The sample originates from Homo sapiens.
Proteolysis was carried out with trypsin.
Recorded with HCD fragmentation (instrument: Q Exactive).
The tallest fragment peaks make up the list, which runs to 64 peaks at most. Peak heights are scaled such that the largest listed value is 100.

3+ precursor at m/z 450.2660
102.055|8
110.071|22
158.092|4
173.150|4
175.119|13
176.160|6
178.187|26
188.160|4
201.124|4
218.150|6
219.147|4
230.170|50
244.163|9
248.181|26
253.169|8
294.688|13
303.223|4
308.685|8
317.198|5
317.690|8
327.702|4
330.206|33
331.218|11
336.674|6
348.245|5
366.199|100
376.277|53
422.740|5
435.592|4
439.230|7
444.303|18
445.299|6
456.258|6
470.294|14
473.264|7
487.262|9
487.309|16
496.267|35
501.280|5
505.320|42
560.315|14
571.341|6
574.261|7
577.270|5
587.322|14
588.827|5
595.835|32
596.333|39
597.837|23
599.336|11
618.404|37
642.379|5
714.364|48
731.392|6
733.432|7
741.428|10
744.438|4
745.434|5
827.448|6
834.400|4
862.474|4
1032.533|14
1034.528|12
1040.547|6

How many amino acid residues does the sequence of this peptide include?
Length: 7 residues.

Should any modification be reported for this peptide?
Yes. Modification(s): a TMT 6/10/11-plex tag on the N-terminus and a TMT 6/10/11-plex tag on K7.

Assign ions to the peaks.
m/z 376.277: y1 +K(+229.16)
m/z 505.320: y2 +E
m/z 618.404: y3 +L
m/z 733.432: y4 +D
m/z 862.474: y5 +E
m/z 331.218: b1 +(+229.16)-T
m/z 244.163: b2^2+ +R
m/z 308.685: b3^2+ +E
m/z 731.392: b4 +D
m/z 366.199: b4^2+
m/z 422.740: b5^2+ +L
m/z 487.262: b6^2+ +E
m/z 487.309: y2-18
m/z 501.280: y6-17^2+
m/z 470.294: b2-17
m/z 599.336: b3-17
m/z 714.364: b4-17
m/z 827.448: b5-17
m/z 303.223: a1
m/z 102.055: immonium E
m/z 230.170: cleaved tag

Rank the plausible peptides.
(+229.16)-TREDLEK(+229.16)
ID confidence: very strong, 99%
Close rivals: none

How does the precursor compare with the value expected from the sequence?
The calculated m/z is 450.2661, so the error is -0.2 ppm.

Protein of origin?
C-terminal-binding protein 1 (CTBP1, Q13363), residues 82 to 88; it is shared, with other genes numbering 1.

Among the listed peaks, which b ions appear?
b1, b2, b3, b4, b5 and b6.

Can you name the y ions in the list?
y1, y2, y3, y4 and y5.